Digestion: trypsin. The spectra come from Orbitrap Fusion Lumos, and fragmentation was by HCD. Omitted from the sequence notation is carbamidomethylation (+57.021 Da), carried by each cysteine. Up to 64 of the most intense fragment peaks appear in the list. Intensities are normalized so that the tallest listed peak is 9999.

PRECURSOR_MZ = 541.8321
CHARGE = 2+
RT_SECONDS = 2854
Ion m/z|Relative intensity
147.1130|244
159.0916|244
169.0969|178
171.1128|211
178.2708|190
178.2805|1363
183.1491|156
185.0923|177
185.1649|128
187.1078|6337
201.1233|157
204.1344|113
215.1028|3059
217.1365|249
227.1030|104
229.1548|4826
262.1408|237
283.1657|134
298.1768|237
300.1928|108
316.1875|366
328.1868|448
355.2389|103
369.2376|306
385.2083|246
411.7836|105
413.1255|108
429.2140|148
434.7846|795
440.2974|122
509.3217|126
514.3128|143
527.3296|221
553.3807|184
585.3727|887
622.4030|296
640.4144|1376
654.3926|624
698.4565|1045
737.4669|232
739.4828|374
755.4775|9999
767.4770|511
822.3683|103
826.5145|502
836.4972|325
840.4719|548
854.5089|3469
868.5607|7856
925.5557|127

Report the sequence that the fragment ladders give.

The precursor has m/z 541.8321 and charge 2+, which gives a neutral mass of 1081.650 Da.

y ladder (C-terminus first), start = water + proton (19.018):
y2 229.1548: +210.1370 = a gap, perhaps L/I + P
y3 316.1875: +87.0327 = S
y5 585.3727: +269.1852 = a gap, perhaps L/I + R
y6 698.4565: +113.0838 = L/I
y7 755.4775: +57.0210 = G
y8 868.5607: +113.0832 = L/I
MH+ minus the last y ion: 214.10 = a gap, perhaps D + V

b series, N-terminal end first, starting from the mass of a proton (1.007):
b2 215.1028: +214.0955 = a gap, perhaps D + V
b3 328.1868: +113.0840 = L/I
b4 385.2083: +57.0215 = G
b6 654.3926: +269.1843 = a gap, perhaps L/I + R
b7 767.4770: +113.0844 = L/I
b8 854.5089: +87.0319 = S
The gap from the last b ion to the whole peptide (MH+, less water) is 210.14, which corresponds to a gap, perhaps L/I + P

Given the precursor mass, the b ion at 654.3926 and the y ion at 585.3727 break bonds that are 156.10 apart: R

These singly charged ions give only part of the sequence: (214.0955 Da)LGLRLS(210.1370 Da). Mass does not tell L from I, so L stands for either.

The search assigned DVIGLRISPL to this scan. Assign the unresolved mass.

214.0955: DV, 214.095 by calculation
210.1370: PL, 210.137 by calculation
Total: 1081.650 Da calculated, 1081.650 Da from the precursor.

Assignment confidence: high, 99%
Peak annotations: int. IG = 171.1128; int. SP = 185.0923; a2 = 187.1078; int. IS = 201.1233; b2 = 215.1028; y2 = 229.1548; y3-H2O = 298.1768; a3 = 300.1928; y3 = 316.1875; b3 = 328.1868; y7-H2O^2+ = 369.2376; b4 = 385.2083; y8^2+ = 434.7846; int. IGLR = 440.2974; y5 = 585.3727; b6 = 654.3926; y6 = 698.4565; y7-H2O = 737.4669; a7 = 739.4828; y7 = 755.4775; b7 = 767.4770; a8 = 826.5145; b8-H2O = 836.4972; b8 = 854.5089; y8 = 868.5607